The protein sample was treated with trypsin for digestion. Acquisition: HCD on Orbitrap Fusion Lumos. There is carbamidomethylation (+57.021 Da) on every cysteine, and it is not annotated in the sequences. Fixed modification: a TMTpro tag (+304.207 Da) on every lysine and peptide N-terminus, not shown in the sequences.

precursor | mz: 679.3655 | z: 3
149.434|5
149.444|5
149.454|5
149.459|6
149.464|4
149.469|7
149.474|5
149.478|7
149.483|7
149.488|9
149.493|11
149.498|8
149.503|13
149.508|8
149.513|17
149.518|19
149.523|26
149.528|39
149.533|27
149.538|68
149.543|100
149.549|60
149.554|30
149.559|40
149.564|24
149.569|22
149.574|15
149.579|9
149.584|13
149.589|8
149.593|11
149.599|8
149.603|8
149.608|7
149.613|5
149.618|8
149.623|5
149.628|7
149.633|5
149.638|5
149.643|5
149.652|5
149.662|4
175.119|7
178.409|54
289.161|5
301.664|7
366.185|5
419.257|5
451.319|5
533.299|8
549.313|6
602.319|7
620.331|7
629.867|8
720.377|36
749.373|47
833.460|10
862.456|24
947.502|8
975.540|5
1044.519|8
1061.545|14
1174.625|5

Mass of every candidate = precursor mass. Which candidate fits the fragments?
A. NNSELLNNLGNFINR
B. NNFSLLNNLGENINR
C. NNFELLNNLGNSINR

Answer: A, NNSELLNNLGNFINR.

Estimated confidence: 0.99
Identified fragments: {"y1": 175.119, "y2": 289.161, "y4": 549.313, "y6": 720.377, "y7": 833.460, "y8": 947.502, "y9": 1061.545, "y10": 1174.625, "b1": 419.257, "b2": 533.299, "b3": 620.331, "b4": 749.373, "b5": 862.456, "b6": 975.540, "y9-NH3": 1044.519, "b3-H2O": 602.319}